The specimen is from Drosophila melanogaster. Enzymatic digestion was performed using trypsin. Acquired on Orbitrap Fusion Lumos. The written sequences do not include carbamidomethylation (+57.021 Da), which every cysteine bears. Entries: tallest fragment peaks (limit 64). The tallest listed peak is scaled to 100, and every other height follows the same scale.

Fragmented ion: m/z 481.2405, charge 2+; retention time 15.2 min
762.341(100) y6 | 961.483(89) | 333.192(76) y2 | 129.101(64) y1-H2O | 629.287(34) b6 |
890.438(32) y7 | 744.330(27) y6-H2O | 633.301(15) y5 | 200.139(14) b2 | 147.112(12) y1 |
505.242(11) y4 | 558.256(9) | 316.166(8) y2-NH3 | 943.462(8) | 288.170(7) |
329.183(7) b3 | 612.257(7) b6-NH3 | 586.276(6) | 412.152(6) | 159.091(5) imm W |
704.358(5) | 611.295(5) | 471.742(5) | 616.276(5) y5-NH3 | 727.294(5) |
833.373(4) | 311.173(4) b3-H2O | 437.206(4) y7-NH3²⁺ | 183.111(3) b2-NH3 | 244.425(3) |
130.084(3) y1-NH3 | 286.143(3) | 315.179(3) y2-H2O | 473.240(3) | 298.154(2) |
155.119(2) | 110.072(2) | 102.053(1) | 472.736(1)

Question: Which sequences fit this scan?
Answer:
* AKEQGDWK [99%]

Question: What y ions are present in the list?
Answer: y1, y2, y4, y5, y6 and y7.

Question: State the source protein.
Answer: Cytochrome c oxidase subunit 4 (COX4, Q9VIQ8), residues 77 to 84.

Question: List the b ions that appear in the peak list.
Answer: b2, b3 and b6.